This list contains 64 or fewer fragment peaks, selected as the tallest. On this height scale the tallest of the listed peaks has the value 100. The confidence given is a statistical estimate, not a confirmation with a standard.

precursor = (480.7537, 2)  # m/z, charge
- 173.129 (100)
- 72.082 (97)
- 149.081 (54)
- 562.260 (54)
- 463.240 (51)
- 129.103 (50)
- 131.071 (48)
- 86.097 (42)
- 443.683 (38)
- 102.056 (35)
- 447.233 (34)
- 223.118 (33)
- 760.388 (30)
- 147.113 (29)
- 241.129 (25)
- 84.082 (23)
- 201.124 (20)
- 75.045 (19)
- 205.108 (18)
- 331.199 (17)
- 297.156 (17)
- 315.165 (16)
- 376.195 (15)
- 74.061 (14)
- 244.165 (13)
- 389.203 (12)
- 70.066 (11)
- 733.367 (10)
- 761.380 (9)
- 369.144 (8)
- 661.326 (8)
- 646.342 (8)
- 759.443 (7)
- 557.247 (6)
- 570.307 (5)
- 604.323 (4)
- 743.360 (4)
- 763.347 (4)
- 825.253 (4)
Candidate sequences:
1) TVNSEVSPK 99%
Chemical formula: C40H69N11O16
Error: +0.5 ppm
Bonds covered: 5 of 8
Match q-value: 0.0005
From protein: Early transcribed membrane protein 10.2 (PF3D7_1033200, Q8IJ76)
Residues: 133-141
Organism: Plasmodium falciparum
Measured neutral mass: 959.493 Da
Order not shown by the fragments: T1-V2, S4-V6
Fragment ions:
- 173.129 (100) a2
- 72.082 (97) immonium V
- 149.081 (54) unknown
- 562.260 (54) unknown
- 463.240 (51) unknown
- 129.103 (50) y1-H2O
- 131.071 (48) unknown
- 86.097 (42) unknown
- 443.683 (38) unknown
- 102.056 (35) immonium E
- 447.233 (34) unknown
- 223.118 (33) unknown
- 760.388 (30) y7
- 147.113 (29) y1
- 241.129 (25) unknown
- 84.082 (23) immonium K-NH3
- 201.124 (20) b2
- 75.045 (19) unknown
- 205.108 (18) unknown
- 331.199 (17) y3
- 297.156 (17) b3-H2O
- 315.165 (16) b3
- 376.195 (15) unknown
- 74.061 (14) a1
- 244.165 (13) y2
- 389.203 (12) unknown
- 70.066 (11) immonium P
- 733.367 (10) unknown
- 761.380 (9) unknown
- 369.144 (8) unknown
- 661.326 (8) unknown
- 646.342 (8) y6
- 759.443 (7) unknown
- 557.247 (6) unknown
- 570.307 (5) unknown
- 604.323 (4) unknown
- 743.360 (4) y7-NH3
- 763.347 (4) unknown
- 825.253 (4) unknown

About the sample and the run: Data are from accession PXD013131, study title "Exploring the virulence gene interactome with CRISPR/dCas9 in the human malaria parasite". The biological material was derived from Plasmodium falciparum 3D7. The sample: strain: 3D7. Protease: trypsin. Acquisition: HCD on Q Exactive HF-X.